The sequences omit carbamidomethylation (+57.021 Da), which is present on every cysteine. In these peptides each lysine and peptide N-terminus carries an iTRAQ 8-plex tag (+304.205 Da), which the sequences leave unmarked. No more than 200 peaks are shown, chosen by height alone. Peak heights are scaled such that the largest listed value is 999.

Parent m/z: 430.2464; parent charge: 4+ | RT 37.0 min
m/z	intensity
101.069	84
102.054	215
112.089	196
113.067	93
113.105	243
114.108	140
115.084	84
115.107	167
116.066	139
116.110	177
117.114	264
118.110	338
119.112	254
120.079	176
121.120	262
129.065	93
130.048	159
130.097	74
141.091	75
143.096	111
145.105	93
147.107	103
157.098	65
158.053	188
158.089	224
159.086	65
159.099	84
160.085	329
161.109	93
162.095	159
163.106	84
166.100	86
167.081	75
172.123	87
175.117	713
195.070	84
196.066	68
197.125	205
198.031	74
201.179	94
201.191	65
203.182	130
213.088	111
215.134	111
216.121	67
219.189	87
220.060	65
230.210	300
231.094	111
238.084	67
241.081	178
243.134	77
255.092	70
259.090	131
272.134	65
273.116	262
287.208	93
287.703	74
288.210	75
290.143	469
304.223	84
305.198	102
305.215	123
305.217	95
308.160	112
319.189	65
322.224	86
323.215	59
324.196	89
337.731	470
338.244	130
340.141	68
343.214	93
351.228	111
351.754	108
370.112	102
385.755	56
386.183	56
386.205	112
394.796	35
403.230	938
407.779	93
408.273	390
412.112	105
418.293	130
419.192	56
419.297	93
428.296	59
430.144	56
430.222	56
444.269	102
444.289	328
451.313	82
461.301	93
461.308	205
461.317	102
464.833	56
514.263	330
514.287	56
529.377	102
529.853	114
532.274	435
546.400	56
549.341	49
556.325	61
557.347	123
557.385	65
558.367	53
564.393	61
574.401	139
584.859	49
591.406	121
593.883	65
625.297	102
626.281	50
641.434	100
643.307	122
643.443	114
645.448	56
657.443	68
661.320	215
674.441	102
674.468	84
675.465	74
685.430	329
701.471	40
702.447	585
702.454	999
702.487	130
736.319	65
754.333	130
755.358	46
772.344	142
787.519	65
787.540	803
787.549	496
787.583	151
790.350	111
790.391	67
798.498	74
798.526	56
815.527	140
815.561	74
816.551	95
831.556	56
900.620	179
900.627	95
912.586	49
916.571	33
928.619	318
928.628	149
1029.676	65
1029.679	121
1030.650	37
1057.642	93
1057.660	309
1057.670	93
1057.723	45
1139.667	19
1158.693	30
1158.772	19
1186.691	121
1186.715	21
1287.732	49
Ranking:
1) RIQLLEEELDR, probability 99%
Mods: only the fixed ones | Molecular formula: C67[13C]7H128N21[15N]O24 | Source protein: Tropomyosin alpha-4 chain (Tpm4, Q6IRU2) | Protein positions: 55-65 | Organism: Mus musculus | Neutral mass: 1716.956 Da | Residues the ladder does not order: none
Annotation: 702.45 is b3, 403.23 is y3, 175.12 is y1, 787.55 is a4, 290.14 is y2, 532.27 is y4, 408.27 is b4 2+, 118.11 is tag reporter, 514.26 is y4-H2O, 685.43 is b3-NH3, 117.11 is tag reporter, 121.12 is tag reporter, 273.12 is y2-NH3, 119.11 is tag reporter, 113.11 is tag reporter, 102.05 is immonium E, 661.32 is y5, 116.11 is tag reporter, 115.11 is tag reporter, 928.63 is b5, 772.34 is y6-H2O, 114.11 is tag reporter, 815.53 is b4, 574.40 is b2, 305.22 is tag ion, 643.31 is y5-H2O, 1186.69 is b7, 386.21 is y3-NH3, 790.35 is y6, 461.32 is b1, 900.63 is a5, 1057.67 is b6, 343.21 is b3-NH3 2+, 101.07 is immonium Q, 674.47 is a3, 287.70 is b2 2+, 798.50 is b4-NH3, 272.13 is y2-H2O, 1029.68 is a6, 546.40 is a2, 584.86 is b7-H2O 2+

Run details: Biological source: Mus musculus. Proteolysis was carried out with trypsin. Recorded on TripleTOF 5600.